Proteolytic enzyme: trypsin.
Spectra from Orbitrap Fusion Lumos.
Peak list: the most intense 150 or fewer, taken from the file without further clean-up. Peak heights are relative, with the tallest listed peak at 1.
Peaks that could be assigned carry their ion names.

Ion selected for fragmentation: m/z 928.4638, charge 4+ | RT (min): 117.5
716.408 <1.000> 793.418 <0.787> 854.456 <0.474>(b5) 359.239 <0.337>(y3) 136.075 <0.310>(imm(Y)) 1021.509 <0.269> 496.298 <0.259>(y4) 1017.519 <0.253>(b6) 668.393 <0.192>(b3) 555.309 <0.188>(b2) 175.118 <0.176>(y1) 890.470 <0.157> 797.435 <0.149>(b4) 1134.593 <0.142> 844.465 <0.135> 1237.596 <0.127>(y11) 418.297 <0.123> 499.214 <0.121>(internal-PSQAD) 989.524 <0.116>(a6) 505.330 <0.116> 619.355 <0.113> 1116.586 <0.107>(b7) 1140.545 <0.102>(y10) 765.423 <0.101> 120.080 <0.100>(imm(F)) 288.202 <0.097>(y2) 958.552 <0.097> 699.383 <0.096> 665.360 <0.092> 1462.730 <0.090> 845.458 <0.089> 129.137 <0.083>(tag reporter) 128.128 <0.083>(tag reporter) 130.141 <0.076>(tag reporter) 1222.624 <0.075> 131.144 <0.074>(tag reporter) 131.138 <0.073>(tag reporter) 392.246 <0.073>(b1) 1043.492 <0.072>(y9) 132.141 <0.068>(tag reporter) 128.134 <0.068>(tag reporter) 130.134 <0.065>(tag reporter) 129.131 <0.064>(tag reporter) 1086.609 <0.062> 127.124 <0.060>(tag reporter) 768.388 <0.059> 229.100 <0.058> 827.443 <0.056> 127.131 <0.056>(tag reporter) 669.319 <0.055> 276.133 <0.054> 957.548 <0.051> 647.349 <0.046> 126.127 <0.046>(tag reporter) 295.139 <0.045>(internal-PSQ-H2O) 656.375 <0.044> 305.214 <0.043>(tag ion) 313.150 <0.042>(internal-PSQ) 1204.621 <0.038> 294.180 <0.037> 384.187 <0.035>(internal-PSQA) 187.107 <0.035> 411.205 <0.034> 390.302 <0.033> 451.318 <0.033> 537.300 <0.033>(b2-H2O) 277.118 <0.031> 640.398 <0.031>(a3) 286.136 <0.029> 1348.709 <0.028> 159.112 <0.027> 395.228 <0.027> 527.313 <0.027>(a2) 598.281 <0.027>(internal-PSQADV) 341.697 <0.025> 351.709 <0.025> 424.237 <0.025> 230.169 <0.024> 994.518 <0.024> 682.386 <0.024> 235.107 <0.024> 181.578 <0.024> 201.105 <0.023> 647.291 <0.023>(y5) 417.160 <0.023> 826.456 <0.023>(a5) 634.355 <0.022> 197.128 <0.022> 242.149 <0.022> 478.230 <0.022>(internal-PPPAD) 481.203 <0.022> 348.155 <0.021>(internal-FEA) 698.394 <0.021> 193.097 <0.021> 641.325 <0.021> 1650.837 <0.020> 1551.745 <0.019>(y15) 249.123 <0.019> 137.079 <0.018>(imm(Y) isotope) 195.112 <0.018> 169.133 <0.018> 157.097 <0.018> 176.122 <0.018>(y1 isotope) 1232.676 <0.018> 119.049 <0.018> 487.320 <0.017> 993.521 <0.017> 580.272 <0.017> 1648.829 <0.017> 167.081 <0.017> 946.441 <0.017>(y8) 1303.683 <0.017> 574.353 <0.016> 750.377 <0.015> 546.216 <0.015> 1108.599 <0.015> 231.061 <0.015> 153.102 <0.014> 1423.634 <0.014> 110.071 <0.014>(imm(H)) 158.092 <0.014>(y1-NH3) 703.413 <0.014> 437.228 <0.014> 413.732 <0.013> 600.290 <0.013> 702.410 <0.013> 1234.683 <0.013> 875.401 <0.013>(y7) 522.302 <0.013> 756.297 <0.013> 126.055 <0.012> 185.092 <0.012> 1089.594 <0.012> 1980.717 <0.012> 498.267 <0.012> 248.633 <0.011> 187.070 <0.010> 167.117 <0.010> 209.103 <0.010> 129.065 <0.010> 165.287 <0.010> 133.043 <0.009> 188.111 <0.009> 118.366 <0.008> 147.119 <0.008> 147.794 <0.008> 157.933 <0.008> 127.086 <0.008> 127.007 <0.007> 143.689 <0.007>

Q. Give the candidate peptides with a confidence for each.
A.
1) [TMTpro]-SYIEGYVPSQADVAVFEAVSGPPPADLC[Trioxidation]HALR, probability 90%

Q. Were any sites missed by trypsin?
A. No site was missed.

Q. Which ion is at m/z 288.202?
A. The peak at m/z 288.202 belongs to y2, i.e. the last 2 residues (LR), charge 1+.

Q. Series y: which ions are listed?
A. y1, y2, y3, y4, y5, y7, y8, y9, y10, y11 and y15.